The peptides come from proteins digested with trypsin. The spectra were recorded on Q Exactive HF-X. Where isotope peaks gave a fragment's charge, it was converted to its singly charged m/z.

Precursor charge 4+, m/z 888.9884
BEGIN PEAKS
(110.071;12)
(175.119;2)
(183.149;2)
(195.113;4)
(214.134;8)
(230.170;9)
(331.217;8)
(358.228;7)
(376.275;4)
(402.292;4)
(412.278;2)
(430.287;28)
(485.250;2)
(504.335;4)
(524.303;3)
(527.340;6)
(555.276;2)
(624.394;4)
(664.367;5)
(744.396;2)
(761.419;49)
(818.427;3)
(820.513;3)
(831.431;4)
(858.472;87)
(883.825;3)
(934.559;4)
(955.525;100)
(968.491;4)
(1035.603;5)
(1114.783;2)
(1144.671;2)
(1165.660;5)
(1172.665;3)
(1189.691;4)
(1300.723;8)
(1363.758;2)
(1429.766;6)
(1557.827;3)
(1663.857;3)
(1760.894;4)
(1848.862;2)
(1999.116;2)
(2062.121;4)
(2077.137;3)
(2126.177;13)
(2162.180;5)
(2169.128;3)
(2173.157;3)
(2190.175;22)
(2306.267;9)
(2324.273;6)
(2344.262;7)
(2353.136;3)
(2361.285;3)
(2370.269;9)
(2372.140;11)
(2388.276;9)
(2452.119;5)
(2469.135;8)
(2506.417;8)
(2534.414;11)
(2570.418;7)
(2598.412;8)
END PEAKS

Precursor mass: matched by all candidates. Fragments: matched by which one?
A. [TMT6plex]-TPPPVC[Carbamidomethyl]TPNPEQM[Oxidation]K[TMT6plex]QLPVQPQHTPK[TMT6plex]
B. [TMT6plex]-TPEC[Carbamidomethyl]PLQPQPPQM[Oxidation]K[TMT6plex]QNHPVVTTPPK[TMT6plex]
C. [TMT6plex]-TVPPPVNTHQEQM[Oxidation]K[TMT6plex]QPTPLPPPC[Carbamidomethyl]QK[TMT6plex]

Best fit: C
b and y ions that find a matching peak: 2 for A, 2 for B and 23 for C.

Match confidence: very strong, 99%
Fragment assignments:
- 110.071: imm H
- 195.113: internal PP
- 230.170: tag ion
- 331.217: b1
- 376.275: y1
- 402.292: a2
- 412.278: b2-H2O
- 430.287: b2
- 504.335: y2
- 527.340: b3
- 624.394: b4
- 664.367: y3
- 744.396: y4-NH3
- 761.419: y4
- 820.513: b6
- 858.472: y5
- 934.559: b7
- 955.525: y6
- 1035.603: b8
- 1144.671: a9
- 1165.660: y8
- 1172.665: b9
- 1300.723: b10
- 1363.758: y10
- 1429.766: b11
- 1557.827: b12
- 2062.121: b14
- 2126.177: b15-CH4SO
- 2162.180: a15
- 2173.157: b15-NH3
- 2190.175: b15
- 2324.273: b17-CH4SO
- 2370.269: b17-H2O
- 2388.276: b17
- 2534.414: b19-CH4SO
- 2570.418: a19
- 2598.412: b19